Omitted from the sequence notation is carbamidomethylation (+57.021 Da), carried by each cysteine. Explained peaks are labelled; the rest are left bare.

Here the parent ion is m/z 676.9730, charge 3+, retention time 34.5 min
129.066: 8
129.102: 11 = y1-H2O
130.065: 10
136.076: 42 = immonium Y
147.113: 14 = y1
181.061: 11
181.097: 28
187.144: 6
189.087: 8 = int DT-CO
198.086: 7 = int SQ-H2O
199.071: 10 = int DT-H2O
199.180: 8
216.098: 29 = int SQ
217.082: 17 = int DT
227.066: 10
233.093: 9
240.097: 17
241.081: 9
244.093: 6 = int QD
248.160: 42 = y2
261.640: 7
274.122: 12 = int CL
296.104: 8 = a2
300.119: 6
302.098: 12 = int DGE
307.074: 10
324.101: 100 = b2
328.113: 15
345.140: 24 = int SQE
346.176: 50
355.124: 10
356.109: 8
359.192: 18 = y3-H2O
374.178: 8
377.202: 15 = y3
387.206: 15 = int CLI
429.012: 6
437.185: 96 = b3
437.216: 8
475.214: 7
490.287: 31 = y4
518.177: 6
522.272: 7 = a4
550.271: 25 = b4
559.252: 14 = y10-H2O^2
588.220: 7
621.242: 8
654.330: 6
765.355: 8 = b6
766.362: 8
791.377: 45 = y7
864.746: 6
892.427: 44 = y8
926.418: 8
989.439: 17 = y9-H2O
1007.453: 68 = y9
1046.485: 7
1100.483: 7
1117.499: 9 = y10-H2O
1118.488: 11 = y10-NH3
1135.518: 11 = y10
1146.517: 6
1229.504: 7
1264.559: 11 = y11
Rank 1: YCLISQEQDTDGELETK, 99%
Mods: only the fixed ones | Precursor error: -1.1 ppm | Explained intensity: 71% | Backbone bonds with an ion: 12 of 16 | Observed mass: 2027.897 Da | Order taken from the database: Y1-C2, S5-Q6, D11-E13

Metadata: Protein cleavage by trypsin. Instrument for these spectra: Orbitrap Fusion.